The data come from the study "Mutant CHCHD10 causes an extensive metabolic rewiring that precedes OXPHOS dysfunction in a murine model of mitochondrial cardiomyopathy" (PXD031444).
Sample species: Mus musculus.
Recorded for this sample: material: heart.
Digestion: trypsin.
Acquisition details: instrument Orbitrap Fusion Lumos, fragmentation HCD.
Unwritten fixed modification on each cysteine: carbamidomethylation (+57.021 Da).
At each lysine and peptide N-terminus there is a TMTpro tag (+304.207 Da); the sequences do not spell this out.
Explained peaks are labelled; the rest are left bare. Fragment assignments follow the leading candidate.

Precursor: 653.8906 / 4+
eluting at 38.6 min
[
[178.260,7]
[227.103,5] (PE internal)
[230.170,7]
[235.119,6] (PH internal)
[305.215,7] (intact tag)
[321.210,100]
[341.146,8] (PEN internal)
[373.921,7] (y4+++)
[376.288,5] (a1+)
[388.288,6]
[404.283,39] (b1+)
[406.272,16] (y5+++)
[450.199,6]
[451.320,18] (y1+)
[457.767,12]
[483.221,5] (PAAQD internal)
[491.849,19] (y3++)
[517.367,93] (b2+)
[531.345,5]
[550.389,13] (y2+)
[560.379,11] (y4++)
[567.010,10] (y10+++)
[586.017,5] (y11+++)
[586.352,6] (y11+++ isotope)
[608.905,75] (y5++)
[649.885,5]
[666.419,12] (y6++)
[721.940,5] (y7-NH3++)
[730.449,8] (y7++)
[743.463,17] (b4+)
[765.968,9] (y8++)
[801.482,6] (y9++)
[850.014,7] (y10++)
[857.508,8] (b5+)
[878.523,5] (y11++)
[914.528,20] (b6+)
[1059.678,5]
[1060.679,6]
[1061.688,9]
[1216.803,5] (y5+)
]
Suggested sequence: VIPENGPAAQDPHKVK
ID confidence: almost certain
Other contenders: none
Modifications: only the fixed ones
Explained intensity: 73%
Protein: 2-oxoglutarate dehydrogenase complex component E1 (Ogdh, Q60597)
Stretches of unproven order: P3-E4